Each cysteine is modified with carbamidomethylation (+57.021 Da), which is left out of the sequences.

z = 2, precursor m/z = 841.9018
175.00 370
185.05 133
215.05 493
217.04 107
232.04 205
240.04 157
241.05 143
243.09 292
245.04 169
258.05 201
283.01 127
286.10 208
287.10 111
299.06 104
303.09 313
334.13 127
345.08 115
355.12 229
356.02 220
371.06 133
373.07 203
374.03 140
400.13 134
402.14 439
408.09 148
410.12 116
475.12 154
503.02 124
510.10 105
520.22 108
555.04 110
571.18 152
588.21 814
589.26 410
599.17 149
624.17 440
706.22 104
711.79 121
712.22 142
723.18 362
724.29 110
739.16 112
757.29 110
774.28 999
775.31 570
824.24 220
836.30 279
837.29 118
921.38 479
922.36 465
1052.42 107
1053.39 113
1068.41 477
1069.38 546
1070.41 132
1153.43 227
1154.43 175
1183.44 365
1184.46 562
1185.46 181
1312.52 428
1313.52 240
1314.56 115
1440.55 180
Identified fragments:
175.00  y1 +R
303.09  y2 +Q
402.14  y3 +V
588.21  y4 +W
774.28  y5 +W
921.38  y6 +F
1068.41  y7 +F
1183.44  y8 +D
1312.52  y9 +E
1440.55  y10 +Q
243.09  b2 +LE
371.06  b3 +Q
571.18  y4-NH3
757.29  y5-NH3
215.05  a2
589.26  y4 isotope
775.31  y5 isotope
1313.52  y9 isotope
Best match: LEQEDFFWWVQR
Estimated confidence: 99%
Mods: none
Chemical formula: C81H107N19O21
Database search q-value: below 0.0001
From protein: 4-alpha-glucanotransferase (Tery_1296, Q116E8)

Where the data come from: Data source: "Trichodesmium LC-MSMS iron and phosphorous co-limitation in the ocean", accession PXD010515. The sample material stems from Trichodesmium erythraeum IMS101. The sample: strain: IMS101. For digestion, trypsin was used. Instrument | Orbitrap Fusion. Fragment masses are of low resolution, good to about 0.5 m/z.